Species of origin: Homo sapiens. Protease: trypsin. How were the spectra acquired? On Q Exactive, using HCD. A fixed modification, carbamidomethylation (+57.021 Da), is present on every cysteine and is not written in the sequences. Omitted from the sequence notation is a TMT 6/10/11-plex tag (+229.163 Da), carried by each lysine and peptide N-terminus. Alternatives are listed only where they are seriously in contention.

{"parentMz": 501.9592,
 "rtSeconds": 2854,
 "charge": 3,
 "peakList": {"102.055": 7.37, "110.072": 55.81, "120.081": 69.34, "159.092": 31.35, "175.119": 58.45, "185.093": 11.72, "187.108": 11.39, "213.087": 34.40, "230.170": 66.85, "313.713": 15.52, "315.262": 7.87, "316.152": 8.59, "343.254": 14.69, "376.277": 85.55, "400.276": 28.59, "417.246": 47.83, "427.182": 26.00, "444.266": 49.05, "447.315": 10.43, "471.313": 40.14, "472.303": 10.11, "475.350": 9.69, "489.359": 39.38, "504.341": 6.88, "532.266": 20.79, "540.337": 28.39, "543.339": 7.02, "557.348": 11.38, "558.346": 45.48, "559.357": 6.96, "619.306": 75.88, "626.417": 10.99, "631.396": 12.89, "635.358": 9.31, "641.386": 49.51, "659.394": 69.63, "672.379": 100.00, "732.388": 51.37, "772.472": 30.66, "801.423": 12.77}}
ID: IGASTLLSDIER (almost certain)
Mods: only the fixed ones | Molecular formula: C62[13C]4H115N16[15N]O22 | Calculated mass: 1502.8507 Da | Error: +3.4 ppm | Explained intensity: 52% | From protein: Deoxyribose-phosphate aldolase (DERA, Q9Y315) | Location: 288-299 | Observed mass: 1502.856 Da | Order taken from the database: I10-E11
Ion assignments: 102.055: immonium E, 175.119: y1, 230.170: cleaved tag, 315.262: a1, 316.152: LSD internal, 343.254: b1, 400.276: b2, 417.246: y3, 471.313: b3, 532.266: y4, 540.337: b4-H2O, 558.346: b4, 619.306: y5, 631.396: a5, 641.386: b5-H2O, 659.394: b5, 732.388: y6, 772.472: b6